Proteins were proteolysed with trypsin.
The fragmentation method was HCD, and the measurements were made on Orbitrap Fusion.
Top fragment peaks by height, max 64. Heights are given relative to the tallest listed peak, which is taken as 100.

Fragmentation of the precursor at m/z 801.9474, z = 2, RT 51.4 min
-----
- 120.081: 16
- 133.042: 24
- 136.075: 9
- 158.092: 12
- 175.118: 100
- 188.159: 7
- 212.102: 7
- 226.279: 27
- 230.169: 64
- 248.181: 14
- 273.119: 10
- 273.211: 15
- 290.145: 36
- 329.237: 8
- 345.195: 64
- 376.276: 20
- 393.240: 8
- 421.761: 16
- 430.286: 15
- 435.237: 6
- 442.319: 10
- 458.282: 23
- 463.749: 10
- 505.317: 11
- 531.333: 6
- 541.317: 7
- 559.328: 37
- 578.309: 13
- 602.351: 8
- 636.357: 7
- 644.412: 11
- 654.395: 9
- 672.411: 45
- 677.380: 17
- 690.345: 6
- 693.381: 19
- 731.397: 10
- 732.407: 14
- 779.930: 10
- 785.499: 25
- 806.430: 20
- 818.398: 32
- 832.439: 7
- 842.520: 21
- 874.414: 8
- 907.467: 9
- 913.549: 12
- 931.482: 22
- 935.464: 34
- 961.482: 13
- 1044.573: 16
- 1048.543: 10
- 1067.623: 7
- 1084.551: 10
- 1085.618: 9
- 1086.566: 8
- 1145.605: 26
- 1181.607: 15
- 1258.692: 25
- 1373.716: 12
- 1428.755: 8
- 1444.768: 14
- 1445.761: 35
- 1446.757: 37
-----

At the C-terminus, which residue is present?
It is arginine (R).

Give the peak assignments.
175.118 (y1+ +R), 290.145 (y2+ +D), 690.345 (y6+), 818.398 (y8+ +GA), 931.482 (y9+ +L), 1044.573 (y10+ +L), 1145.605 (y11+ +T), 1258.692 (y12+ +L), 345.195 (b1+ +(+229.16)-D), 458.282 (b2+ +L), 559.328 (b3+ +T), 672.411 (b4+ +L), 785.499 (b5+ +L), 842.520 (b6+ +G), 913.549 (b7+ +A), 1428.755 (b12+), 158.092 (y1-NH3+), 273.119 (y2-NH3+), 541.317 (b3-H2O+), 654.395 (b4-H2O+), 1067.623 (b9-H2O+), 430.286 (a2+), 531.333 (a3+), 644.412 (a4+), 230.169 (cleaved tag)

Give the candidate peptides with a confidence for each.
(+229.16)-DLTLLGATAVEDR
Confidence: near certain, 99%

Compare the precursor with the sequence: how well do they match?
The mass error is -1.6 ppm, as the calculated m/z is 801.9486.

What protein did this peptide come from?
Phospholipid-transporting ATPase IH (ATP11A, P98196), residues 652 to 664.

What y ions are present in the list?
y1, y2, y6, y8, y9, y10, y11 and y12.